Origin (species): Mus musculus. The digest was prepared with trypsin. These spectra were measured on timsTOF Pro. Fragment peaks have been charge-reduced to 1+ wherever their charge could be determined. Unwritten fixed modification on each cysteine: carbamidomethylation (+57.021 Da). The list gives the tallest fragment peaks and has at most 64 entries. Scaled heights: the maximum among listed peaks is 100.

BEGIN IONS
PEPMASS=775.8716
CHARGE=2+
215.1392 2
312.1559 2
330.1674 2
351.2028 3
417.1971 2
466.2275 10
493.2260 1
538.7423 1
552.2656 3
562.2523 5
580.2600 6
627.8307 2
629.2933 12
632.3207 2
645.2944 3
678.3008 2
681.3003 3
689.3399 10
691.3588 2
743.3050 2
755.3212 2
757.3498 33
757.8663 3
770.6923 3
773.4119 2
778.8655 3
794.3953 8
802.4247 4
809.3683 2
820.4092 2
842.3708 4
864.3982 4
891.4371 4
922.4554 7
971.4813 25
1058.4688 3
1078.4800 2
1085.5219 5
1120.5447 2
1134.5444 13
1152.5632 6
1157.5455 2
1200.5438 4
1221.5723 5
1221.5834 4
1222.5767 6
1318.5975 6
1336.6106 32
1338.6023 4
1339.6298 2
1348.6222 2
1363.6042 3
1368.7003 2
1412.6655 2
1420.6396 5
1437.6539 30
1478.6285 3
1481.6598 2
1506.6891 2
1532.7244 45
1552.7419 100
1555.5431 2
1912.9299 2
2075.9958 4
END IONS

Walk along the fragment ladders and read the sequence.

At charge 2+, a precursor m/z of 775.8716 gives a neutral mass of 1549.729 Da.

y ladder, starting at 19.018 for water plus a proton, read from the C-terminus:
y 351.2028: +332.1850 = a gap of unknown composition
y 466.2275: +115.0247 = D
y 629.2933: +163.0658 = Y
y 757.3498: +128.0565 = Q
y 971.4813: +214.1315 = possibly L/I + T
y 1134.5444: +163.0631 = Y
y 1221.5834: +87.0390 = S
y 1336.6106: +115.0272 = D
y 1437.6539: +101.0433 = T
From: last y ion; to: whole peptide (MH+); difference: 113.08 = L/I

The b-ion series, read from the N-terminus, with a start of 1.007 (one proton):
b2 215.1392: +214.1319 = possibly L/I + T
b3 330.1674: +115.0282 = D
b4 417.1971: +87.0297 = S
b5 580.2600: +163.0629 = Y
b 794.3953: +214.1353 = possibly L/I + T
b 922.4554: +128.0601 = Q
b 1085.5219: +163.0665 = Y
b 1200.5438: +115.0219 = D
The whole peptide (MH+ - H2O) lies 332.18 above the last b ion, matching a gap of unknown composition

Result: LTDSY{214.1353}QYD{332.1850}, incomplete where a mass is shown. I and L are not distinguished.

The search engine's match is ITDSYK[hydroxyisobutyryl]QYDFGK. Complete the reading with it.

214.1353: K[hydroxyisobutyryl], 214.132 by calculation
332.1850: FGK, 332.185 by calculation
The whole peptide comes to 1549.730 Da, against 1549.729 measured.

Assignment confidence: 0.90
Fragment assignments: 215.14 is b2 | 312.16 is b3-H2O | 330.17 is b3 | 351.20 is y3 | 417.20 is b4 | 466.23 is y4 | 552.27 is a5 | 562.25 is b5-H2O | 580.26 is b5 | 629.29 is y5 | 757.35 is y6 | 794.40 is b6 | 922.46 is b7 | 971.48 is y7 | 1085.52 is b8 | 1134.54 is y8 | 1200.54 is b9 | 1221.58 is y9 | 1318.60 is y10-H2O | 1336.61 is y10 | 1420.64 is y11-NH3 | 1437.65 is y11